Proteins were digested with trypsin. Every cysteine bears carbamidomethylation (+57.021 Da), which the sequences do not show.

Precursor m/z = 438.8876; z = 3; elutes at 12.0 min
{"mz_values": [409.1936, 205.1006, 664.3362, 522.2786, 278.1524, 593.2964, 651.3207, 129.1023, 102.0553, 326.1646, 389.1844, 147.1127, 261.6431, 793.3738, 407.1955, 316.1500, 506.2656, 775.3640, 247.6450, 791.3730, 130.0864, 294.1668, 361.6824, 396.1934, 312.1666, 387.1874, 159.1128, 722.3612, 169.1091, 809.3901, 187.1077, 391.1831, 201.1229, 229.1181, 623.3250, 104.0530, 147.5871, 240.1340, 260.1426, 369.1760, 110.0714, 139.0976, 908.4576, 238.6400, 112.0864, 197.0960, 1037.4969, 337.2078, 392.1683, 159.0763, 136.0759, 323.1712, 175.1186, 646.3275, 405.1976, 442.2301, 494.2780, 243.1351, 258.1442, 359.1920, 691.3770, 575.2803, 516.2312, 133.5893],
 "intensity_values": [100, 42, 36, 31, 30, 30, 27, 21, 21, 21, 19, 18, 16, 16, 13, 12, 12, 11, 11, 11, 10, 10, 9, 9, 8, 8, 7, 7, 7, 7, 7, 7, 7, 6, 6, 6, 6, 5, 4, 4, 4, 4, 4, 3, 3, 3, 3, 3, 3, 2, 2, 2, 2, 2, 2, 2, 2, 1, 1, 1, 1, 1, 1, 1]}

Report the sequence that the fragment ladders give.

Converting the precursor at m/z 438.8876 (3+) to neutral mass gives 1313.641 Da.

Starting from water plus a proton (19.018), the y series reads from the C-terminus:
y1 147.1127: +128.0949 = K
y2 278.1524: +131.0397 = M
y3 407.1955: +129.0431 = E
y4 506.2656: +99.0701 = V
y5 593.2964: +87.0308 = S
y6 664.3362: +71.0398 = A
y7 793.3738: +129.0376 = E
End of the y ladder to MH+: 521.27 = a gap that this step does not resolve

From the N-terminus, the b series, with one proton (1.007) as its origin:
b2 294.1668: +293.1595 = a gap, perhaps H + R
b3 409.1936: +115.0268 = D
b4 522.2786: +113.0850 = L/I
b5 651.3207: +129.0421 = E
b6 722.3612: +71.0405 = A
b7 809.3901: +87.0289 = S
b8 908.4576: +99.0675 = V
b9 1037.4969: +129.0393 = E
What is left from the last b ion to MH+ less water: 259.14 = a gap, perhaps K + M

So far the sequence reads [gap 293.1595]DLEASVEMK, with masses in place of the unread parts. Any L could be I.

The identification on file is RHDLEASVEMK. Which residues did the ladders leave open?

RH weighs 293.160, for the gap of 293.1595.
Calculated mass 1313.640 Da; observed 1313.641 Da.

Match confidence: 99%
Ions assigned: [(102.0553, "imm E"), (104.0530, "imm M"), (110.0714, "imm H"), (112.0864, "imm R-NH3"), (129.1023, "y1-H2O"), (130.0864, "y1-NH3"), (147.1127, "y1"), (147.5871, "b2^2+"), (159.0763, "int AS"), (159.1128, "int SV-CO"), (187.1077, "int SV"), (201.1229, "int DL-CO"), (205.1006, "b3^2+"), (229.1181, "int DL"), (240.1340, "int ASV-H2O"), (243.1351, "int LE"), (258.1442, "int ASV"), (260.1426, "y2-H2O"), (261.6431, "b4^2+"), (278.1524, "y2"), (294.1668, "b2"), (316.1500, "int SVE"), (326.1646, "b5^2+"), (361.6824, "b6^2+"), (387.1874, "int EASV"), (389.1844, "y3-H2O"), (391.1831, "b3-H2O"), (392.1683, "b3-NH3"), (396.1934, "b7-H2O^2+"), (405.1976, "b7^2+"), (407.1955, "y3"), (409.1936, "b3"), (506.2656, "y4"), (522.2786, "b4"), (575.2803, "y5-H2O"), (593.2964, "y5"), (623.3250, "a5"), (646.3275, "y6-H2O"), (651.3207, "b5"), (664.3362, "y6"), (722.3612, "b6"), (775.3640, "y7-H2O"), (791.3730, "b7-H2O"), (793.3738, "y7"), (809.3901, "b7"), (908.4576, "b8"), (1037.4969, "b9")]